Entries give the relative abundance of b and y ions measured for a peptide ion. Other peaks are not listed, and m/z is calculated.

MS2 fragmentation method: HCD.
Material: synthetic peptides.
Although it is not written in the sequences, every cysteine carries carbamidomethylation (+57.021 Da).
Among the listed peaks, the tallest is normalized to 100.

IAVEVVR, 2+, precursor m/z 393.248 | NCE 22
175.119	4	y1
185.128	52	b2
274.187	3	y2
284.197	5	b3
301.187	15	y5^2
336.706	2	y6^2
373.256	14	y3
413.239	2	b4
502.298	38	y4
512.308	1	b5
601.367	100	y5
672.404	56	y6

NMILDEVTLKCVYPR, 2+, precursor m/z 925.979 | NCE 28
175.119	17	y1
246.091	93	b2
272.172	24	y2
359.175	100	b3
435.235	22	y3
472.259	11	b4
534.303	6	y4
587.286	8	b5
632.840	11	y10^2
690.353	14	y11^2
694.334	45	y5
716.328	16	b6
746.895	34	y12^2
803.437	41	y13^2
815.397	6	b7
822.429	41	y6
868.957	15	y14^2
916.444	5	b8
935.513	25	y7
1036.561	71	y8
1135.629	36	y9
1264.672	27	y10
1379.699	64	y11
1416.723	4	b12
1492.783	66	y12
1579.786	5	b13
1605.867	13	y13
1676.839	4	b14